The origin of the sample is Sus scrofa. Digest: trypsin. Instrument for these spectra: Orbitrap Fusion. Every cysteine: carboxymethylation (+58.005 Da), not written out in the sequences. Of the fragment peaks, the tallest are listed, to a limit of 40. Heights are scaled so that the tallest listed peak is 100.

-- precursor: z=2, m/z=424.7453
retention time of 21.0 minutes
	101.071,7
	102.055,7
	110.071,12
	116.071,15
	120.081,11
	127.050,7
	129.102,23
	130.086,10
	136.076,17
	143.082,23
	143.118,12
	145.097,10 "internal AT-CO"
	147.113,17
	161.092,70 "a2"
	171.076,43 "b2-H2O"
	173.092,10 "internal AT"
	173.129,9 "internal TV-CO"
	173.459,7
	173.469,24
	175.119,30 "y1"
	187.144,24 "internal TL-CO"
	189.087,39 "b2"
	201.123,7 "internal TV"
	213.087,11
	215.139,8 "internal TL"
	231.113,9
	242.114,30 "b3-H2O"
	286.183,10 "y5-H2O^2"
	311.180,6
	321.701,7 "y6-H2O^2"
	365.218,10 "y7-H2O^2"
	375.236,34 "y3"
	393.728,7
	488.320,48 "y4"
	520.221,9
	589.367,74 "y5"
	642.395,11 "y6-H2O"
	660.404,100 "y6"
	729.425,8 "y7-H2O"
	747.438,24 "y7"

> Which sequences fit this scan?
TSATLTVR (prob. 0.99)

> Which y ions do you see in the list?
y1, y3, y4, y5, y6 and y7.

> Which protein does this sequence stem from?
Obscurin (OBSCN, A0A8W4FKS7), residues 2210 to 2217 (other genes whose proteins hold it: 4).

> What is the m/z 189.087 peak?
m/z 189.087 is due to b2, that is, the first 2 residues (TS), charge 1+.

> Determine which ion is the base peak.
For m/z 660.404, the assignment is y6: the last 6 residues (ATLTVR), charge 1+.